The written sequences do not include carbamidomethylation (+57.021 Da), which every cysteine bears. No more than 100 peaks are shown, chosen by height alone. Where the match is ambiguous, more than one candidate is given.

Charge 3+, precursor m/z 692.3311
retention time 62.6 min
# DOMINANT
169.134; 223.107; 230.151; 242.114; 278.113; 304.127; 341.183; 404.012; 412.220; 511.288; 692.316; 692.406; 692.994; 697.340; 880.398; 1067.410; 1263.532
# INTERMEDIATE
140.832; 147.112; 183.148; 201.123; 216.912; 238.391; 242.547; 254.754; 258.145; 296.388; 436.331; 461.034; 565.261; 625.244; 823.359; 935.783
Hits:
  [+42.0106]-AQVAVSTLPVEDEESSESR, 90%
Modified residues: acetylation on the N-terminus; Intensity explained: 27%; Bond coverage: 7 of 18; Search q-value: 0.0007; Source protein: General transcription factor II-I (GTF2I, A7MB80); Position in protein: 2-20; Protein's organism: Bos taurus; Order not fixed by the main ion series: A1-Q2, S6-L8, P9-V10, E11-E14, S15-R19
Ion assignments:
341.18 b(3)
1263.53 y(11)
242.11 b(2)
412.22 b(4)
1067.41 y(9)
511.29 b(5)
565.26 y(5)
258.15 int(AVS)

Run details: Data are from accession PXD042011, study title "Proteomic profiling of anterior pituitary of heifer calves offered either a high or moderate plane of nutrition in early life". This sample is of Bos taurus origin. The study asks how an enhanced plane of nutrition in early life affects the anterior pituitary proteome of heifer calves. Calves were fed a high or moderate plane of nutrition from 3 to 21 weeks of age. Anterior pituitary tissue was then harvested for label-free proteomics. Recorded for this sample: material: anterior pituitary; time: 21 weeks of age. Enzymatic digestion was performed using trypsin. MS instrument: Q Exactive HF | fragmentation: HCD.